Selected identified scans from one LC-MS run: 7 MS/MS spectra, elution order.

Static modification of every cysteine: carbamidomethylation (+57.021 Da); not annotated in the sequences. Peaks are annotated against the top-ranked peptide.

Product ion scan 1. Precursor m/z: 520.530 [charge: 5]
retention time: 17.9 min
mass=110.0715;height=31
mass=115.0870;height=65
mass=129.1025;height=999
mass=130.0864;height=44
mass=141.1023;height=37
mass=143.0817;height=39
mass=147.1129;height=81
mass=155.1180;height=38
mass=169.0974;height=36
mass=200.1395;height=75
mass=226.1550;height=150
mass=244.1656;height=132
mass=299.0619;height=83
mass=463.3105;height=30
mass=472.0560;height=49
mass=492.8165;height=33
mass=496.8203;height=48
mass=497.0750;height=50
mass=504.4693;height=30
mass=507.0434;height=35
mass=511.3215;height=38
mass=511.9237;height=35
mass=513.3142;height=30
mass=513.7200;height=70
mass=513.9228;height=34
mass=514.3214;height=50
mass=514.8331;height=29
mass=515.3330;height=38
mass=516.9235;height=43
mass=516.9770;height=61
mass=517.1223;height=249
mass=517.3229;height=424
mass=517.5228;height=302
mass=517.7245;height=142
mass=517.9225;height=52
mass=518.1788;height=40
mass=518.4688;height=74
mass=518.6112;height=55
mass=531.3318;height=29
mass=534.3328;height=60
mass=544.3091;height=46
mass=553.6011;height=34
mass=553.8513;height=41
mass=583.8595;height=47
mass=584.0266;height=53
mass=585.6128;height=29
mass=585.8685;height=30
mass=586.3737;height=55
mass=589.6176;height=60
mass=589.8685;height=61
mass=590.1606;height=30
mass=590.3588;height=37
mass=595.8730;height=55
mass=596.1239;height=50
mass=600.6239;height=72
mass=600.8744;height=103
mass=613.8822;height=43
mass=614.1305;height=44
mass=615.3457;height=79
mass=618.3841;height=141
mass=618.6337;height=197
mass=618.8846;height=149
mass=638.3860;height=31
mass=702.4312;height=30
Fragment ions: 147.1129 y(1) | 244.1656 y(2) | 544.3091 y(6) | 615.3457 y(7) | 534.3328 y(11)++ | 200.1395 b(2) | 638.3860 b(14)++ | 702.4312 b(15)++ | 511.3215 b(16)+++ | 586.3737 b(18)+++ | 129.1025 y(1)-H2O | 130.0864 y(1)-NH3 | 226.1550 y(2)-H2O | 589.8685 y(12)-NH3++ | 516.9235 prec-H2O^5 | 517.1223 prec-NH3^5 | 517.3229 prec-NH3^5 13C | 517.5228 prec-NH3^5 13C2 | 517.7245 prec-NH3^5 13C3
Possible peptides: {"KAGAAKPRKPAGAAKKPKKVAGAATPK": 0.90}
Formula: C116H208N38O29
Intensity explained: 56%
Backbone bonds with an ion: 9 of 26

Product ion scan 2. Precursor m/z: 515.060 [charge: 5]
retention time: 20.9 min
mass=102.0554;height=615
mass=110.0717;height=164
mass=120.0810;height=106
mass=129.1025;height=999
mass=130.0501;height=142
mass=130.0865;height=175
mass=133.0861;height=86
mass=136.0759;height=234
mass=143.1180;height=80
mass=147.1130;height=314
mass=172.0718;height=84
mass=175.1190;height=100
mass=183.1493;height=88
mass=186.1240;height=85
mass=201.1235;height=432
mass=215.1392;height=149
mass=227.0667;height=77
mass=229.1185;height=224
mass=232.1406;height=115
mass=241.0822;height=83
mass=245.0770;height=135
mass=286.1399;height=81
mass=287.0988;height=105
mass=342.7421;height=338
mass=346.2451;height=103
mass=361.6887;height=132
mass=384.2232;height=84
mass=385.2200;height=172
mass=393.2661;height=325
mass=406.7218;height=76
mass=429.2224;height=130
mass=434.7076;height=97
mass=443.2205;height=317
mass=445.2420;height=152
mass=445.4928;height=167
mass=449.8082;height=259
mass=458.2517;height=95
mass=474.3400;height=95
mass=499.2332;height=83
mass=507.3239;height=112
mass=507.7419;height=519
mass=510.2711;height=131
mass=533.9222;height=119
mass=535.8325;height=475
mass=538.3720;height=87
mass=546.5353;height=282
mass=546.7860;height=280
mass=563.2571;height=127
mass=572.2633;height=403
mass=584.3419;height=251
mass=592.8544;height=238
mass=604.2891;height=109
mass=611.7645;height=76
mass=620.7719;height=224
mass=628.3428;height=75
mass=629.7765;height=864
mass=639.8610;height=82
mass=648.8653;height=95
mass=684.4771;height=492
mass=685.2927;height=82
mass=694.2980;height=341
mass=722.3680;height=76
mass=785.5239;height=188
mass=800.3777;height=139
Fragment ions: 147.1130 y(1) | 346.2451 y(3) | 474.3400 y(4) | 684.4771 y(6) | 342.7421 y(6)++ | 785.5239 y(7) | 393.2661 y(7)++ | 449.8082 y(8)++ | 507.3239 y(9)++ | 535.8325 y(10)++ | 592.8544 y(11)++ | 722.3680 b(6) | 361.6887 b(6)++ | 443.2205 b(7)++ | 507.7419 b(8)++ | 572.2633 b(9)++ | 629.7765 b(10)++ | 694.2980 b(11)++ | 129.1025 y(1)-H2O | 130.0865 y(1)-NH3 | 584.3419 y(11)-NH3++ | 648.8653 y(12)-NH3++ | 434.7076 b(7)-NH3++ | 499.2332 b(8)-NH3++ | 563.2571 b(9)-H2O++ | 620.7719 b(10)-H2O++ | 685.2927 b(11)-H2O++ | 172.0718 internal-NG | 201.1235 internal-DI-CO | 215.1392 internal-IT | 227.0667 internal-ED-H2O | 229.1185 internal-DI | 245.0770 internal-ED | 286.1399 internal-GDI | 287.0988 internal-NGD | 538.3720 internal-PIKAK | 102.0554 imm. E | 110.0717 imm. H | 136.0759 imm. Y
Possible peptides: {"KRDHANYEEDENGDITPIKAKK": 0.99}
Formula: C109H175N33O39
Intensity explained: 77%
Backbone bonds with an ion: 14 of 21

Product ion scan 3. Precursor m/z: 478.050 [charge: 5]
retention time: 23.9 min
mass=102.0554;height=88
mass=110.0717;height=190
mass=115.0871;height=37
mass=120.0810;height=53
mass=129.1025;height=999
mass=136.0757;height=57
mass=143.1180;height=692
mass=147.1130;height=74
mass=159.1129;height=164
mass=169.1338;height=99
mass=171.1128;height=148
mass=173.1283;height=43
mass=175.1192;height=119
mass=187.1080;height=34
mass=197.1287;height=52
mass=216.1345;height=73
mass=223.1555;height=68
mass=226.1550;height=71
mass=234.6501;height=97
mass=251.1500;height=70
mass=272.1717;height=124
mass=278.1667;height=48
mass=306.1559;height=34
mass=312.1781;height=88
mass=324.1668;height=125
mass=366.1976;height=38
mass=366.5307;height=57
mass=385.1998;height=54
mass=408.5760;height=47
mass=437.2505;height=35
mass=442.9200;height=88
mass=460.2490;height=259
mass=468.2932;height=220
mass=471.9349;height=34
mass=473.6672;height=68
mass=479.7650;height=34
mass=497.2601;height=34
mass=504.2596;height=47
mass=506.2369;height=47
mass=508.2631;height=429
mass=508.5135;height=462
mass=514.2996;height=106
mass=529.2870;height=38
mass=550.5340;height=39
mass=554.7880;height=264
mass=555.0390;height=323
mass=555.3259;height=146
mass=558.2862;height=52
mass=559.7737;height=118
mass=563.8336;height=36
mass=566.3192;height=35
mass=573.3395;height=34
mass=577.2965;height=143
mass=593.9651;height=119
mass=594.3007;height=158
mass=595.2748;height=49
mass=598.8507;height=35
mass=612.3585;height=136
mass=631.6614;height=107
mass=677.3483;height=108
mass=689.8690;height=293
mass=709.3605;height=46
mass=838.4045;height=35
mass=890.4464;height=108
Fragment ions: 175.1192 y(1) | 577.2965 y(9)++ | 385.1998 y(9)+++ | 689.8690 y(11)++ | 460.2490 y(11)+++ | 890.4464 y(15)++ | 593.9651 y(15)+++ | 631.6614 y(16)+++ | 677.3483 y(17)+++ | 171.1128 b(2) | 143.1180 a(2) | 306.1559 internal-SVH-H2O | 324.1668 internal-SVH | 437.2505 internal-ISVH | 102.0554 imm. E | 110.0717 imm. H | 594.3007 y(15)+++ 13C
Possible peptides: {"GISVHISNAEPKHNSNRQLER": 0.90}
Formula: C99H164N36O33
Intensity explained: 34%
Backbone bonds with an ion: 7 of 20

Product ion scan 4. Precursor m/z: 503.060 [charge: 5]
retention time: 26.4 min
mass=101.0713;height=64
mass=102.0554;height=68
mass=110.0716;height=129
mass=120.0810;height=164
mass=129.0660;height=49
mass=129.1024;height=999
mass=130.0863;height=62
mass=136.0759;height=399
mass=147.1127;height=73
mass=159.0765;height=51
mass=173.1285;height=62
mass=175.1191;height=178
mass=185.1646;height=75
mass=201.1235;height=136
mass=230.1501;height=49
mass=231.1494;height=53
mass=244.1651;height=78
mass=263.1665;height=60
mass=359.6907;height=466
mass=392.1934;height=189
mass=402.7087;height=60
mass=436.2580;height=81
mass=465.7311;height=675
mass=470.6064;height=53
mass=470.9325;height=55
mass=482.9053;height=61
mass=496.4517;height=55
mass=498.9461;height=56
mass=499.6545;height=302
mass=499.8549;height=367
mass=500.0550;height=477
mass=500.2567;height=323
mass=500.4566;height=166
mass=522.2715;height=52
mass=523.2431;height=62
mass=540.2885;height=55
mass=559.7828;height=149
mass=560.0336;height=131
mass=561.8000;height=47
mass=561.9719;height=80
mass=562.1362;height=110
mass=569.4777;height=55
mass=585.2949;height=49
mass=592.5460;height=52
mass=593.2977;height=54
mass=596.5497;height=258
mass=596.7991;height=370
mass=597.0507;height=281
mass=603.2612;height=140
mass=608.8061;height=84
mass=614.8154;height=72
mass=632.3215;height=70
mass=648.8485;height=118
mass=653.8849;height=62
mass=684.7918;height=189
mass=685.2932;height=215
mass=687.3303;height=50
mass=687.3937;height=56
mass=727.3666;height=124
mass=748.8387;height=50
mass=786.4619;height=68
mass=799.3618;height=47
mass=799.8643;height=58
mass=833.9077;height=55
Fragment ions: 175.1191 y(1) | 359.6907 y(5)++ | 465.7311 y(7)++ | 523.2431 y(8)++ | 603.2612 y(9)++ | 684.7918 y(10)++ | 748.8387 y(11)++ | 799.3618 y(12)++ | 653.8849 b(11)++ | 436.2580 b(11)+++ | 499.6545 prec-NH3^5 | 110.0716 imm. H | 120.0810 imm. F | 136.0759 imm. Y | 499.8549 prec-NH3^5 13C | 500.0550 prec-NH3^5 13C2 | 500.2567 prec-NH3^5 13C3 | 685.2932 y(10)++ 13C | 799.8643 y(12)++ 13C
Possible peptides: {"KFANRVVVTKYCDPDSYHRR": 0.90}
Formula: C110H171N35O31S
Intensity explained: 47%
Backbone bonds with an ion: 8 of 19

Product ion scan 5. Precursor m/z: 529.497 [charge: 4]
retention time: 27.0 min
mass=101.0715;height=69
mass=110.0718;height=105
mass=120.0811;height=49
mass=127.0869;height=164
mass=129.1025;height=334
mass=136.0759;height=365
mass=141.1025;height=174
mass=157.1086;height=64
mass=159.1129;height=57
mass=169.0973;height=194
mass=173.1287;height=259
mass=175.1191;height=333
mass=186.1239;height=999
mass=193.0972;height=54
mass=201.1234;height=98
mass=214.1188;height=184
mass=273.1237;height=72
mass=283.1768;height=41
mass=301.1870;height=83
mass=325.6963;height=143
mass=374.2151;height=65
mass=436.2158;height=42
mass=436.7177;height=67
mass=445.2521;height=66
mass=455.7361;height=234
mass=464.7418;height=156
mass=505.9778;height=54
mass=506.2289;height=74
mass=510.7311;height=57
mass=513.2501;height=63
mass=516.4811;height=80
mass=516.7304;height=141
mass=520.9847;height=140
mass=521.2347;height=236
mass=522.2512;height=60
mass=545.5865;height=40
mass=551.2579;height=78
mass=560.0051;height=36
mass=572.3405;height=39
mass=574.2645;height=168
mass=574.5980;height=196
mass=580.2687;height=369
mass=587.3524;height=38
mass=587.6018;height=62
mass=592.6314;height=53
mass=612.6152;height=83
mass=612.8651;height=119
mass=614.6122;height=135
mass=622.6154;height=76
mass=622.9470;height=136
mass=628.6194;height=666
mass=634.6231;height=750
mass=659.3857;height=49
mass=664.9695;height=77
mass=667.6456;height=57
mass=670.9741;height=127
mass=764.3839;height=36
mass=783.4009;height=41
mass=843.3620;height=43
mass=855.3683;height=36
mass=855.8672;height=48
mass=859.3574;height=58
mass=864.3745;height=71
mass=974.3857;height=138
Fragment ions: 175.1191 y(1) | 325.6963 y(4)++ | 464.7418 y(6)++ | 522.2512 y(7)++ | 551.2579 y(12)+++ | 580.2687 y(13)+++ | 634.6231 y(14)+++ | 667.6456 y(15)+++ | 214.1188 b(2) | 157.1086 y(1)-H2O | 455.7361 y(6)-H2O++ | 513.2501 y(7)-H2O++ | 186.1239 a(2) | 136.0759 imm. Y
Possible peptides: {"NVYSSSRYDDYDRYRR": 0.99}
Formula: C90H131N29O31
Intensity explained: 42%
Backbone bonds with an ion: 8 of 15

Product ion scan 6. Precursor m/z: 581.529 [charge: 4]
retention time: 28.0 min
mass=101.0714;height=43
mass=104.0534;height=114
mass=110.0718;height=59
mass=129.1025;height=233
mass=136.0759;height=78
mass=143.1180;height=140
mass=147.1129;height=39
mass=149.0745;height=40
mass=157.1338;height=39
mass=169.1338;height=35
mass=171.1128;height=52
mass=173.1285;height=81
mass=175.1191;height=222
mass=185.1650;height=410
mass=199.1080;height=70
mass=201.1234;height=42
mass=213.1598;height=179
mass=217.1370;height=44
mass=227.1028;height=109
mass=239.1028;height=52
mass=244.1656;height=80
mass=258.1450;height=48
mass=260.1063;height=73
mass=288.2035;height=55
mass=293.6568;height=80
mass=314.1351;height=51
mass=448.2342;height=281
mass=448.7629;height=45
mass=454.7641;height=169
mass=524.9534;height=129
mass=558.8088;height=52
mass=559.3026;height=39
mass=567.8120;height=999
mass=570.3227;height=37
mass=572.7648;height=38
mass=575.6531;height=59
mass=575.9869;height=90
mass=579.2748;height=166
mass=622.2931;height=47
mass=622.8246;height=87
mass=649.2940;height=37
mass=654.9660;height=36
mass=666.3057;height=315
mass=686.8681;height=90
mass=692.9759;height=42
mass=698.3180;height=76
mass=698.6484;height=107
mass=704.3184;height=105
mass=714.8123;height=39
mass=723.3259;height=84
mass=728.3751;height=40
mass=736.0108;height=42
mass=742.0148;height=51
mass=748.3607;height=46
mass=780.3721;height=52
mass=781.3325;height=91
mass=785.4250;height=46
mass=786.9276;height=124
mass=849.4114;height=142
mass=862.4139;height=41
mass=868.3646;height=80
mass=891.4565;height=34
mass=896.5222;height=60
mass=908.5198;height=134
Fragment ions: 175.1191 y(1) | 288.2035 y(2) | 448.2342 y(3) | 579.2748 y(4) | 666.3057 y(5) | 781.3325 y(6) | 868.3646 y(7) | 704.3184 y(19)+++ | 742.0148 y(20)+++ | 213.1598 b(2) | 728.3751 b(14)++ | 185.1650 a(2) | 101.0714 imm. Q | 104.0534 imm. M
Possible peptides: {"VLMQNQKGKGEAGNSDSMCLR": 0.90}
Formula: C92H159N31O33S3
Intensity explained: 32%
Backbone bonds with an ion: 9 of 20

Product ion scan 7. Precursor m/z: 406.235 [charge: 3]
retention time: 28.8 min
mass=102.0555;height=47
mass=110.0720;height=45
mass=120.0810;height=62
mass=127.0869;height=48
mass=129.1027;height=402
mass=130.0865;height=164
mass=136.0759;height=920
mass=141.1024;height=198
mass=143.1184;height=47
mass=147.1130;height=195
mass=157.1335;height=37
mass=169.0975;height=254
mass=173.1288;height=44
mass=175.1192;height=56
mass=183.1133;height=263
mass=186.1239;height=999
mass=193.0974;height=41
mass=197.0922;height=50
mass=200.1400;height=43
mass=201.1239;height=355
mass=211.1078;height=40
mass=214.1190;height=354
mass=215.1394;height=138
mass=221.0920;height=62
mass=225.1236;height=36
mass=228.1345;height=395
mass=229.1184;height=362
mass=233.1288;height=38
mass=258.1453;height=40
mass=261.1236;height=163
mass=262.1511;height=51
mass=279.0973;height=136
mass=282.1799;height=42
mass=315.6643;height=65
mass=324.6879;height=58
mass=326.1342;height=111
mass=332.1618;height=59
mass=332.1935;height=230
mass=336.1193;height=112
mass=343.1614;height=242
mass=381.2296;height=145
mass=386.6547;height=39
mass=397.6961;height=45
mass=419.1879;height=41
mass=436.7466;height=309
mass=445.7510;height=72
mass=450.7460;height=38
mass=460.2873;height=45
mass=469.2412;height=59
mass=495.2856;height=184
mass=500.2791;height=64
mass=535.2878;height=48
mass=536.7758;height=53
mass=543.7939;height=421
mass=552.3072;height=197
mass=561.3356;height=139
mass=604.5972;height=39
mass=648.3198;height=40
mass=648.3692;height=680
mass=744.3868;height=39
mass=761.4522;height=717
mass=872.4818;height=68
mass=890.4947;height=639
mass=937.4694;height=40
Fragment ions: 147.1130 y(1) | 332.1935 y(3) | 460.2873 y(4) | 561.3356 y(5) | 648.3692 y(6) | 324.6879 y(6)++ | 761.4522 y(7) | 381.2296 y(7)++ | 890.4947 y(8) | 445.7510 y(8)++ | 495.2856 y(9)++ | 552.3072 y(10)++ | 228.1345 b(2) | 129.1027 y(1)-H2O | 130.0865 y(1)-NH3 | 258.1453 y(2)-NH3 | 872.4818 y(8)-H2O | 436.7466 y(8)-H2O++ | 543.7939 y(10)-NH3++ | 211.1078 b(2)-NH3 | 200.1400 a(2) | 173.1288 internal-LS-CO | 183.1133 internal-LS-H2O | 186.1239 internal-KG | 201.1239 internal-LS | 214.1190 internal-NV | 229.1184 internal-VE | 343.1614 internal-NVE | 102.0555 imm. E
Possible peptides: {"INVELSTKGQK": 0.99}
Formula: C52H93N15O18
Intensity explained: 70%
Backbone bonds with an ion: 9 of 10

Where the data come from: The sample originates from Homo sapiens. Recorded for this sample: strain: K562; material: nuclear fraction; extract: total protein; method: nanoLC-MS/MS Q Exactive Plus, data-dependent; fraction: unfractionated. Digestion protease: trypsin. Fragmented by HCD.